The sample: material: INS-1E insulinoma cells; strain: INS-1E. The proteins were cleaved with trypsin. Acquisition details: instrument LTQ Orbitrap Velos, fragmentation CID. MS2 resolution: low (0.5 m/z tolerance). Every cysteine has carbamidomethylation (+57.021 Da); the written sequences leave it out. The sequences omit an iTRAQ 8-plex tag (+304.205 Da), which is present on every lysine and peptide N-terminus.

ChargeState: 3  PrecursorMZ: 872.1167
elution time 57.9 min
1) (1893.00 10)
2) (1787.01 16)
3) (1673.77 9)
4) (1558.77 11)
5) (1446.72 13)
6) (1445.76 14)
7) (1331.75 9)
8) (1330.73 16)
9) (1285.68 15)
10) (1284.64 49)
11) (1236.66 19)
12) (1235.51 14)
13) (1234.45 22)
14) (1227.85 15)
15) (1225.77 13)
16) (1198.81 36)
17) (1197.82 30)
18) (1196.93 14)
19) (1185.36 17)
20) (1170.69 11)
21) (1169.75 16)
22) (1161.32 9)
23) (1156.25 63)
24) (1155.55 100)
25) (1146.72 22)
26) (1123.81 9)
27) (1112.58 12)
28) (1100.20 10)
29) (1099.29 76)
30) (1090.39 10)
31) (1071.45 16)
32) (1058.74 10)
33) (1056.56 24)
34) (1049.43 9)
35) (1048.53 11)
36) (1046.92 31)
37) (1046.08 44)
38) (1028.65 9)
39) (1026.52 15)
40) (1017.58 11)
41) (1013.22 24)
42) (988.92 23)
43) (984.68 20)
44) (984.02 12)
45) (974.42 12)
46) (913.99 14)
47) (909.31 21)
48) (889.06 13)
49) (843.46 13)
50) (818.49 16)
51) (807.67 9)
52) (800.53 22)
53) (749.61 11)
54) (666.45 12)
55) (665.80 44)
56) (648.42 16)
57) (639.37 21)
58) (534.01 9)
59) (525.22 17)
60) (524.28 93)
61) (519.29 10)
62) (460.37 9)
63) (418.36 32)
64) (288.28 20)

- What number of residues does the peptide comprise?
  The peptide has 16 residues.

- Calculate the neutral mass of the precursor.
  The m/z less the proton mass (1.00728), all multiplied by 3, is 2613.328 Da.

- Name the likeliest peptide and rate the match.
  LTETCFLDCVKDFTTR (prob. 99%)

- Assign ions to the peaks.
  * 524.28 = y4
* 1099.29 = y15 2+
* 1284.64 = b8
* 1046.08 = b12 2+
* 665.80 = y8 2+
* 418.36 = b1
* 1056.56 = b6
* 988.92 = b11 2+
* 639.37 = y5
* 525.22 = y4 isotope
* 1330.73 = y8
* 1169.75 = b7
* 648.42 = b3
* 1285.68 = b8 isotope
* 1445.76 = y9
* 1446.72 = y9 isotope
* 984.02 = y13 2+
* 1170.69 = y7
* 1558.77 = y10
* 1048.53 = y14 2+
* 519.29 = b2
* 1161.32 = b14-H2O 2+
* 1331.75 = y8 isotope

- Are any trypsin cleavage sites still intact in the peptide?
  The enzyme failed to cut after K11, giving a count of 1.

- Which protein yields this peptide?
  Mitochondrial import inner membrane translocase subunit Tim9 (Timm9, Q9WV97, Rattus norvegicus), residues 24 to 39.

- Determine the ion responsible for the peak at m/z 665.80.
  m/z 665.80: y8 2+, the last 8 residues (CVKDFTTR), charge 2+.

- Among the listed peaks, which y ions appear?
  y4, y5, y7, y8, y9, y10, y13, y14 and y15.